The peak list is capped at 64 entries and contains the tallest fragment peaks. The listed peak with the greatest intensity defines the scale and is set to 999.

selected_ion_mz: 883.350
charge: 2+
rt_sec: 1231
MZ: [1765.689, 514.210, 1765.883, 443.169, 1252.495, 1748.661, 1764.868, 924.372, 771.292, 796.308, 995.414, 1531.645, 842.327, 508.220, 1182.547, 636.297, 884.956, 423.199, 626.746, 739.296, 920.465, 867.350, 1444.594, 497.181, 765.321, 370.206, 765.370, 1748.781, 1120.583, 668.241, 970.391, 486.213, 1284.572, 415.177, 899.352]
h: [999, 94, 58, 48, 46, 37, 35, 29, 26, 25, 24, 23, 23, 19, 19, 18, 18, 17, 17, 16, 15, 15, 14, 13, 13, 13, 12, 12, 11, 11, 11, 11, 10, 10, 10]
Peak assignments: 508.22 y5+, 668.24 y6+ +C[+57.0215], 739.30 y7+ +A, 796.31 y8+ +G, 867.35 y9+ +A, 924.37 y10+ +G, 995.41 y11+ +A, 1252.50 y13+ +PC[+57.0215], 626.75 y13++, 443.17 b4+, 514.21 b5+ +A, 771.29 b7+ +PC[+57.0215], 842.33 b8+ +A, 899.35 b9+ +G, 970.39 b10+ +A, 497.18 b5-NH3+, 415.18 a4+, 486.21 a5+, 1765.69 parent+
Match: PNAC[+57.0215]APC[+57.0215]AGAGAC[+57.0215]SGGC[+57.0215]K
Probability: 99%
Lower-ranked matches: none
Formula: C66H108N24O25S4
Theoretical neutral mass: 1764.6800 Da
Bonds covered: 9 of 17
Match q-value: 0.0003
From protein: Keratin, type II cuticular Hb6 (Krt86, P97861)
Precursor neutral mass: 1764.685 Da

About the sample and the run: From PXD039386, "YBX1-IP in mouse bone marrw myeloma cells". Sampled organism(s): Mus musculus. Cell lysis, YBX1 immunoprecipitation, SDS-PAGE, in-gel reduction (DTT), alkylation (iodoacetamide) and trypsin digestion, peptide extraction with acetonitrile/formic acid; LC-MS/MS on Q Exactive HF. Conditions of this sample: material: bone marrow myeloma cells; treatment: immunoprecipitation with anti-YBX1 antibody; extract: YBX1 immunoprecipitate, in-gel trypsin digest. Cleavage enzyme: trypsin. Fragment spectra were generated by CID and measured on Q Exactive HF.